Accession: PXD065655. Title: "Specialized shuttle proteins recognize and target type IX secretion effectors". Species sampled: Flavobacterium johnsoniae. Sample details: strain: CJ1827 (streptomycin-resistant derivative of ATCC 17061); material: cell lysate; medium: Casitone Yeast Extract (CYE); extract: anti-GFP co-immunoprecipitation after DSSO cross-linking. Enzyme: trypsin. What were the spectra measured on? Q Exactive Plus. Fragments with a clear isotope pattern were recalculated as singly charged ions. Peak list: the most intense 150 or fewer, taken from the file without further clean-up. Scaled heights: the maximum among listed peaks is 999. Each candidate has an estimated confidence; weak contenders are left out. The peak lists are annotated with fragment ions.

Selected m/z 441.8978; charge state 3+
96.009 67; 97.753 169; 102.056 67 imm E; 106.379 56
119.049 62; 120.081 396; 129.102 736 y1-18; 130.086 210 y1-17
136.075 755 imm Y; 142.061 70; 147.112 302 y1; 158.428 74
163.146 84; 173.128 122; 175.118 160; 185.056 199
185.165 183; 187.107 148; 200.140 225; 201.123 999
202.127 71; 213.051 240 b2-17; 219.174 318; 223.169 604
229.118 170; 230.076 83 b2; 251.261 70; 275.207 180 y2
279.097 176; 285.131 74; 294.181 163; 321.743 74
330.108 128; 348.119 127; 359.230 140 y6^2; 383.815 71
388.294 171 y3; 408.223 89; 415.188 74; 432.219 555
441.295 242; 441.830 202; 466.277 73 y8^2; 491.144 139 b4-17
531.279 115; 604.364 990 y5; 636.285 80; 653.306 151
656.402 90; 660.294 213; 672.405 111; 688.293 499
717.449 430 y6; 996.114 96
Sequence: DNYDVISEIKK
How sure: 0.99
Calculated mass: 1322.6718 Da
Share of listed intensity explained: 37%
From protein: Type IV secretory pathway, VirJ component (SAMN05444388_104401, A0A1M5N351)